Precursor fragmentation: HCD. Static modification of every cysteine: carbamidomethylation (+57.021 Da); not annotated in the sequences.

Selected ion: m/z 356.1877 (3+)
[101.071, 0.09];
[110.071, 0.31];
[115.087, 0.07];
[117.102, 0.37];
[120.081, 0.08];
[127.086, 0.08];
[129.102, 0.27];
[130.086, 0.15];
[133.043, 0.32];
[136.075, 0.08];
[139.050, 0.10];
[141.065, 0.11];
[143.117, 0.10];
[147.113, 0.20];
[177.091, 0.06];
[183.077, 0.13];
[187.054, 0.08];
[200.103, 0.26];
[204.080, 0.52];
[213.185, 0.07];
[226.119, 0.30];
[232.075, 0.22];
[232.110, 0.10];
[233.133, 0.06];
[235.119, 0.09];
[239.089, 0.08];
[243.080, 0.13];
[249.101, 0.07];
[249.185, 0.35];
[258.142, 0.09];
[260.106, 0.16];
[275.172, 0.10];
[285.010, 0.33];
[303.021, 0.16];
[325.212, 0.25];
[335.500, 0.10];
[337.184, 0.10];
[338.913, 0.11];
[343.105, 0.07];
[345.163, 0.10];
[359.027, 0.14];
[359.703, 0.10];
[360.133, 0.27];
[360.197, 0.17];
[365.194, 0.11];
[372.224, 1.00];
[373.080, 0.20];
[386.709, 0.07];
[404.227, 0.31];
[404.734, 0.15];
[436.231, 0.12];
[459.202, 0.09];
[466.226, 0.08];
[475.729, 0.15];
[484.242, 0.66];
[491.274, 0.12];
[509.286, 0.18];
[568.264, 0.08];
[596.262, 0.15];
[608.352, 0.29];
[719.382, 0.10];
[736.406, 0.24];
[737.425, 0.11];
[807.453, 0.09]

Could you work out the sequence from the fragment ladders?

Neutral precursor mass: 1065.541 Da, from m/z 356.1877 at charge 3+.

y series (read from the C-terminus; start 19.018, water plus a proton):
y1 147.113: +128.095 = K
y2 275.172: +128.059 = Q
y3 372.224: +97.052 = P
y4 509.286: +137.062 = H
y5 608.352: +99.066 = V
y6 736.406: +128.054 = Q
y7 807.453: +71.047 = A
Taking the last y ion from MH+ leaves 259.10 = possibly C(+57.02) + V, or M + Q

b series, read from the N-terminus, starting from a proton (1.007):
b2 260.106: +259.099 = possibly C(+57.02) + V, or M + Q
b4 459.202: +199.096 = possibly A + Q

These steps get as far as <gap 259.099>AQVHPQK, leaving the gaps open.

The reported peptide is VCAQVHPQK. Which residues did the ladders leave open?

VC[+57.0215] weighs 259.099, for the gap of 259.099.
Whole peptide: calculated 1065.539 Da, measured 1065.541.

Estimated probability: 99%
Annotated peaks: 101.071 [imm Q], 110.071 [imm H], 129.102 [y1-H2O], 130.086 [y1-NH3], 133.043 [imm C(cam)], 147.113 [y1], 232.110 [a2], 258.142 [y2-NH3], 260.106 [b2], 275.172 [y2], 360.133 [int. CAQ], 360.197 [y6-NH3(2+)], 365.194 [int. QVH], 372.224 [y3], 404.227 [y7(2+)], 436.231 [int. AQVH], 459.202 [b4], 475.729 [y8-NH3(2+)], 484.242 [y8(2+)], 491.274 [y4-H2O], 509.286 [y4], 608.352 [y5], 719.382 [y6-NH3], 736.406 [y6], 807.453 [y7]